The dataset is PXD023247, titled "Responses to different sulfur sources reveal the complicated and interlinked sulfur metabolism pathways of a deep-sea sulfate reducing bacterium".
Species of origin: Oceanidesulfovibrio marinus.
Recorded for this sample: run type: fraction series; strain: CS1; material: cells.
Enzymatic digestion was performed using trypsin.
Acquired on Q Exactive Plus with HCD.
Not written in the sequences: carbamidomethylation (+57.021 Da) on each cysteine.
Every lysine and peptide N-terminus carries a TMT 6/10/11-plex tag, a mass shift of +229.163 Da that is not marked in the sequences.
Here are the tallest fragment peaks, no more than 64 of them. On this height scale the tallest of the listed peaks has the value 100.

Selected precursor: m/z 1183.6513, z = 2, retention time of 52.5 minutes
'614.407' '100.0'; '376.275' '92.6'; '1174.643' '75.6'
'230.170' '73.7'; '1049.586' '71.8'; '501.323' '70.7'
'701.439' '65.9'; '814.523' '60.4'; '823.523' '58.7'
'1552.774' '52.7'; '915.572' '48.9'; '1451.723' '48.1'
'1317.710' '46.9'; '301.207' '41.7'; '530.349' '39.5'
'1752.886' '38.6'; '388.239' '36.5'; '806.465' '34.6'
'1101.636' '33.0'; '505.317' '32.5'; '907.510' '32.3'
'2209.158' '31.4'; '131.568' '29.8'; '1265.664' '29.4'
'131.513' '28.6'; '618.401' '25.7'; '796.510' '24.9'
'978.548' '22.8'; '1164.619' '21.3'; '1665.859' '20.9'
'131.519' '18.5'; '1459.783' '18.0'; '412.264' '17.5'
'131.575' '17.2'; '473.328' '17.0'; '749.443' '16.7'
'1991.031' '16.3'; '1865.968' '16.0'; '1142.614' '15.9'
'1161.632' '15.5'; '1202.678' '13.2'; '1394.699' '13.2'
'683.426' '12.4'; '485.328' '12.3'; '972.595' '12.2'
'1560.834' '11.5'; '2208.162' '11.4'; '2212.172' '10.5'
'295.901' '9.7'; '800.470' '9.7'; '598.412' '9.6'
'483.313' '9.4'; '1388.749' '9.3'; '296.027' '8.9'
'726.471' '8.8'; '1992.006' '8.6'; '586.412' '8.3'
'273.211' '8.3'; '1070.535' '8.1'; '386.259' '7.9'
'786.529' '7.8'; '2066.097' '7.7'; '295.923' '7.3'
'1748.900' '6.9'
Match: ASLLSLTGETDAATGMLEK
Chance of being right: 0.99
Close rivals: n/a
Molecular formula: C96[13C]8H178N22[15N]2O35S | Calculated monoisotopic mass: 2365.2816 Da | Matched intensity: 78% | Protein match: PEP-CTERM system TPR-repeat protein PrsT (prsT, A0A6P1ZFK3) | Protein positions: 619-637 | Precursor neutral mass: 2365.288 Da | Peptide ends: one end was not made by the enzyme
Annotated peaks: 230.170 is intact tag, 273.211 is a1+, 301.207 is b1+, 376.275 is y1+, 388.239 is b2+, 473.328 is a3+, 483.313 is b3-H2O+, 501.323 is b3+, 505.317 is y2+, 586.412 is a4+, 614.407 is b4+, 618.401 is y3+, 683.426 is b5-H2O+, 701.439 is b5+, 749.443 is y4+, 786.529 is a6+, 796.510 is b6-H2O+, 806.465 is y5+, 814.523 is b6+, 907.510 is y6+, 915.572 is b7+, 972.595 is b8+, 978.548 is y7+, 1049.586 is y8+, 1101.636 is b9+, 1164.619 is y9+, 1174.643 is prec-H2O++, 1202.678 is b10+, 1265.664 is y10+, 1317.710 is b11+, 1388.749 is b12+, 1394.699 is y11+, 1451.723 is y12+, 1459.783 is b13+, 1552.774 is y13+, 1560.834 is b14+, 1665.859 is y14+, 1748.900 is b16+, 1752.886 is y15+, 1865.968 is y16+, 1991.031 is b18+, 2066.097 is y18+